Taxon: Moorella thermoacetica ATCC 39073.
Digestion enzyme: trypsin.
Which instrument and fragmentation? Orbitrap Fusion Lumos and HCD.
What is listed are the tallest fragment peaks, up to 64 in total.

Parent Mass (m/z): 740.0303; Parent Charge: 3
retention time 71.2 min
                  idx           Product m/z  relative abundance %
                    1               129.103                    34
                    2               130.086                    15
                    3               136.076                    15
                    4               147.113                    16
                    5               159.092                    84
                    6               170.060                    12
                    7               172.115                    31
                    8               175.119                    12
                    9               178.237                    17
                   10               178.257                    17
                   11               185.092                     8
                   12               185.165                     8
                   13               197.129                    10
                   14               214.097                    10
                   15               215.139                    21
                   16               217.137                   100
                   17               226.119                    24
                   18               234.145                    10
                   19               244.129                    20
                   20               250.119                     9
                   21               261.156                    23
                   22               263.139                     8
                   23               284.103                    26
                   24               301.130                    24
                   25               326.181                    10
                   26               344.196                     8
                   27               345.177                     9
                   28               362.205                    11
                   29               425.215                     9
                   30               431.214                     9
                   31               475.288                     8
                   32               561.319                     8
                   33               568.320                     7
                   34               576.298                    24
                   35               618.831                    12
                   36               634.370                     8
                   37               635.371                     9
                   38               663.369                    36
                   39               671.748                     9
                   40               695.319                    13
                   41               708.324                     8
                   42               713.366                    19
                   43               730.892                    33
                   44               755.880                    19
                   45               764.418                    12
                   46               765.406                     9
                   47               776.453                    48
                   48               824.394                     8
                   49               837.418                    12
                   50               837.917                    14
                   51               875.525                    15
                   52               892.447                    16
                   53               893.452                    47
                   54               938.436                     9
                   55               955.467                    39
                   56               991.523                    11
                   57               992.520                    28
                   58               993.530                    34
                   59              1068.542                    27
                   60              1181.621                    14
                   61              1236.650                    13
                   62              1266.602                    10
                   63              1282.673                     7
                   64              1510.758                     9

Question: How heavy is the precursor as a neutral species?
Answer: 2217.069 Da. Working: subtract the proton mass 1.00728 from the m/z, then multiply by 3.

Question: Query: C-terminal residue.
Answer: Lysine, symbol K.

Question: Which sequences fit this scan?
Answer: {"MIWNYGGNTLINQHSDINK": 0.99}

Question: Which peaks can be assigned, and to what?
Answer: 217.137: a2, 159.092: imm W, 955.467: y8, 129.103: y1-H2O, 1068.542: y9, 576.298: y5, 261.156: y2, 244.129: y2-NH3, 713.366: y6, 755.880: y14++, 147.113: y1, 136.076: imm Y, 130.086: y1-NH3, 1181.621: y10, 837.917: y15++ isotope, 837.418: y15++, 938.436: y8-NH3, 431.214: b3, 1510.758: y14, 824.394: y7-NH3, 708.324: b5, 1282.673: y11